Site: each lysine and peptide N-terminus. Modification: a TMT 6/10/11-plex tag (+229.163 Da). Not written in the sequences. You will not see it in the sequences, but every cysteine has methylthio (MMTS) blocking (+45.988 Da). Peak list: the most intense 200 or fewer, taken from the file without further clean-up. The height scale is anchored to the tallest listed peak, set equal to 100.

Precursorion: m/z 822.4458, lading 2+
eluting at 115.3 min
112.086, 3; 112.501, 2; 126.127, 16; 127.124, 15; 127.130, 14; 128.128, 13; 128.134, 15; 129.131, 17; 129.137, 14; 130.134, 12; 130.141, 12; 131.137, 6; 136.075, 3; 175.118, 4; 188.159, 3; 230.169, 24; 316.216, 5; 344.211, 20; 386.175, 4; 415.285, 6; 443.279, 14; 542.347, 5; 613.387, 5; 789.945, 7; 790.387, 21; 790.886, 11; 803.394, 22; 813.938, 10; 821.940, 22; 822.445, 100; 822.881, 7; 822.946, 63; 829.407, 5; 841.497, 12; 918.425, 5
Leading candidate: NVVALDTEVANNR (high)
Molecular formula: C66[13C]4H119N20[15N]O24
Calculated mass: 1642.8841 Da
Backbone bonds with an ion: 7 of 12
From protein: Low-density lipoprotein receptor (Ldlr, P35952)
Neutral mass: 1642.877 Da
Order not shown by the fragments: T7-N12
Peak annotations:
Imm-R-NH3: 112.086
reporter ion: 126.127
reporter ion: 127.124
reporter ion: 127.130
reporter ion: 128.128
reporter ion: 128.134
reporter ion: 129.131
reporter ion: 129.137
reporter ion: 130.134
reporter ion: 130.141
reporter ion: 131.137
y1+: 175.118
cleaved tag: 230.169
a1+: 316.216
b1+: 344.211
y3-NH3+: 386.175
a2+: 415.285
b2+: 443.279
b3+: 542.347
b4+: 613.387
y7+: 803.394
precursor-NH3++: 813.938
precursor++: 822.445
precursor++ iso1: 822.946
b6+: 841.497
y8+: 918.425

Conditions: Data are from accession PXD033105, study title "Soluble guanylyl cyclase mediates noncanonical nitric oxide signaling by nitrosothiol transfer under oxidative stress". The study covers Mus musculus and Rattus norvegicus. The digest was prepared with trypsin. The measurements were made on Q Exactive HF.